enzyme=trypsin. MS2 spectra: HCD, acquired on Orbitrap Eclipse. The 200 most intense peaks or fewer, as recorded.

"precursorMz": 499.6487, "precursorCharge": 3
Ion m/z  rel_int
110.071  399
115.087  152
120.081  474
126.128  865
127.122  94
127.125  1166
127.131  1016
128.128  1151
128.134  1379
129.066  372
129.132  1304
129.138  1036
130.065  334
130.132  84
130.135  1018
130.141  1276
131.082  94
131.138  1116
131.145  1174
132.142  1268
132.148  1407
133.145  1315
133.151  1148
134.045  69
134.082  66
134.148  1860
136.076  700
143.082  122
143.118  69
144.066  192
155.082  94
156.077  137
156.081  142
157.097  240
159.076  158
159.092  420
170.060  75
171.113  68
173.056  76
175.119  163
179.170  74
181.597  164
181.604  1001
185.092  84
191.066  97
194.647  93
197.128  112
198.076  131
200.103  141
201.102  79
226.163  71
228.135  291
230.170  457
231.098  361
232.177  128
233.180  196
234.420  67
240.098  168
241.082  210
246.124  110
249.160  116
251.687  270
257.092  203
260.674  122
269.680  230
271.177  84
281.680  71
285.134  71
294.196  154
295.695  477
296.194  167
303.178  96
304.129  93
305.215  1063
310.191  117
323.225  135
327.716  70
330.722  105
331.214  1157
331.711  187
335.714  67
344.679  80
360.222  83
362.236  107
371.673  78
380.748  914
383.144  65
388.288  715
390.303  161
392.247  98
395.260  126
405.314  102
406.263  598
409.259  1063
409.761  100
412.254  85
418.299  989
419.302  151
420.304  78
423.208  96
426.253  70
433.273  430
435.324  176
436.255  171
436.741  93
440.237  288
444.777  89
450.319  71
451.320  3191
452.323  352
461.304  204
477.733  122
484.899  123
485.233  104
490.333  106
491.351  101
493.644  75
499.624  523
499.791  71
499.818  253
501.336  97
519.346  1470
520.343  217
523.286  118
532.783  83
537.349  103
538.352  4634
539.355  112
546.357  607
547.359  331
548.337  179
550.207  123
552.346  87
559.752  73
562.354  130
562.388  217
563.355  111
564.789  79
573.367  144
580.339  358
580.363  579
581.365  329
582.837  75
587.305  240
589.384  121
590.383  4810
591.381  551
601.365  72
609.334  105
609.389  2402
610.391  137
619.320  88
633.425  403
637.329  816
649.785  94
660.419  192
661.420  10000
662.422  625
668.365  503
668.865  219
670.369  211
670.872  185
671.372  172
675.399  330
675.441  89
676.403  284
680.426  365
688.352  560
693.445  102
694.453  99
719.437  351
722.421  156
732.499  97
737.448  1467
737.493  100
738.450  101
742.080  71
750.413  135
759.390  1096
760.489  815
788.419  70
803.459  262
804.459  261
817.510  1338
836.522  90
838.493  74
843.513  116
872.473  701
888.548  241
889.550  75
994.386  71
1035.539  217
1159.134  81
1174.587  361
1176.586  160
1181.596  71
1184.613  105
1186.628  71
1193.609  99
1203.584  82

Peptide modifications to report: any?
Yes, as follows: a TMTpro tag on the N-terminus and a TMTpro tag on K10.

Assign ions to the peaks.
451.320 → y1 +K[+304.2071]
226.163 → y1²⁺
538.352 → y2 +S
269.680 → y2²⁺
609.389 → y3 +A
680.426 → y4 +A
737.448 → y5 +G
836.522 → y6 +V
406.263 → b1 +[+304.2071]-T
519.346 → b2 +L
590.383 → b3 +A
661.420 → b4 +A
760.489 → b5 +V
817.510 → b6 +G
888.548 → b7 +A
520.343 → y2-H2O
260.674 → y2-H2O²⁺
591.381 → y3-H2O
331.711 → y4-H2O²⁺
719.437 → y5-H2O
360.222 → y5-H2O²⁺
501.336 → b2-H2O
491.351 → a2
562.388 → a3
633.425 → a4
732.499 → a5
493.644 → prec-H2O³⁺
115.087 → AA-CO internal
129.066 → GA internal
131.082 → AS-CO internal
143.082 → AA internal
143.118 → AV-CO internal
157.097 → VG internal
159.076 → AS internal
171.113 → AV internal
200.103 → GAA internal
228.135 → AVG internal
305.215 → whole tag
126.128 → reporter
127.122 → reporter
127.125 → reporter
127.131 → reporter
128.128 → reporter
128.134 → reporter
129.132 → reporter
129.138 → reporter
130.132 → reporter
130.135 → reporter
130.141 → reporter
131.138 → reporter
131.145 → reporter
132.142 → reporter
132.148 → reporter
133.145 → reporter
133.151 → reporter
134.148 → reporter
452.323 → y1 isotope
539.355 → y2 isotope
610.391 → y3 isotope
662.422 → b4 isotope
738.450 → y5 isotope
889.550 → b7 isotope

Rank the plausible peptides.
[+304.2071]-TLAAVGAASK[+304.2071]
Posterior probability: 0.99
Alternatives: none

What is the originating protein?
Talin-1 (Tln1, P26039), residues 1742 to 1751.